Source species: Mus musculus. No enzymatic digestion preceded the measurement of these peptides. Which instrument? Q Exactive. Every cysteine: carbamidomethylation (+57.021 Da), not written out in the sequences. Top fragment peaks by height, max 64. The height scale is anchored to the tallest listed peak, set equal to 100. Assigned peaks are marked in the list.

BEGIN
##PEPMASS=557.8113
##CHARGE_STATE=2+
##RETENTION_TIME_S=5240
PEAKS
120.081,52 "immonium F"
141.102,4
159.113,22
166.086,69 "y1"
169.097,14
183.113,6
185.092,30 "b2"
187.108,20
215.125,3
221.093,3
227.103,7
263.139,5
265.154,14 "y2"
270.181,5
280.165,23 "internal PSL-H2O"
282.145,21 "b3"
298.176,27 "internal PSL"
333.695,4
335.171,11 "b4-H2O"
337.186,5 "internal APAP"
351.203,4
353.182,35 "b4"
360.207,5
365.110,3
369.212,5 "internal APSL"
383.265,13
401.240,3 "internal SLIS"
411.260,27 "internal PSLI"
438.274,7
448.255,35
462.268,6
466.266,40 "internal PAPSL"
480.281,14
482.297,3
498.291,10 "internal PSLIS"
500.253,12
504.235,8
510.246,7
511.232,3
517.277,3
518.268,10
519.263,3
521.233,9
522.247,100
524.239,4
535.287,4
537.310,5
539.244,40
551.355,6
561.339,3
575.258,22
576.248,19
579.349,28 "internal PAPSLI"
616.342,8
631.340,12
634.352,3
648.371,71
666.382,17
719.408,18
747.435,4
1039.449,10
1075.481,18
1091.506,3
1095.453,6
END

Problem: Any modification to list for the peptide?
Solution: Yes. Modification(s): acetylation on the N-terminus.

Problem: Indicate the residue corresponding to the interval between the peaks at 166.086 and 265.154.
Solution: The interval measures 99.068 and matches valine (V), residue mass 99.068.

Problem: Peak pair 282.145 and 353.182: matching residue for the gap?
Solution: Difference 71.037, in line with alanine (A) (residue mass 71.037).

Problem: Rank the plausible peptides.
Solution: {"(ac)-AAPAPSLISVF": "90%"}